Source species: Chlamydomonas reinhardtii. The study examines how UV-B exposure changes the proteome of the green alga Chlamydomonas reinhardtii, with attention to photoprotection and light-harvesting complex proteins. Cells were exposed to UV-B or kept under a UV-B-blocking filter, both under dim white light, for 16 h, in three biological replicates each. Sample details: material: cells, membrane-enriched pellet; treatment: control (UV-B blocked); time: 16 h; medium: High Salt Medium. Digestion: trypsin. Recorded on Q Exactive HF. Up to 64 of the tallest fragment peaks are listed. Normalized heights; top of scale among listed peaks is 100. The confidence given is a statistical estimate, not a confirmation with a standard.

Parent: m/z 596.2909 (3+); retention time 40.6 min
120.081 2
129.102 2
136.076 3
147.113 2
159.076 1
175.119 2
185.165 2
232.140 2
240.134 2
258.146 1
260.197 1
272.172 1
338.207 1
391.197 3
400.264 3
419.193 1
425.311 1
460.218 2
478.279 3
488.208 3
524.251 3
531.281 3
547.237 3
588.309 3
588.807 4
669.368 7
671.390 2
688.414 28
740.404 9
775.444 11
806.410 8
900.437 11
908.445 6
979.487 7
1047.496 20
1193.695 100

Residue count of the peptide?
Residue count: 16.

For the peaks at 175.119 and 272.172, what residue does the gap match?
A residue mass of 97.053, that of proline (P), matches the observed gap of 97.053.

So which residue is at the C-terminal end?
Arginine (R).

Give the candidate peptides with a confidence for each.
TGVAYTFFC(+57.02)AGPDKPR, confident

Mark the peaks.
120.08 is imm. F; 136.08 is imm. Y; 159.08 is b2+; 175.12 is y1+; 240.13 is b3-H2O+; 258.15 is b3+; 272.17 is y2+; 391.20 is internal GVAY; 400.26 is y3+; 524.25 is y9++; 669.37 is y6+; 740.40 is y7+; 900.44 is y8+; 1047.50 is y9+

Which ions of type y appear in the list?
y1, y2, y3, y6, y7, y8 and y9.

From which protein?
RNA helicase (CHLRE_12g539100v5, A0A2K3D5D3), residues 552 to 567.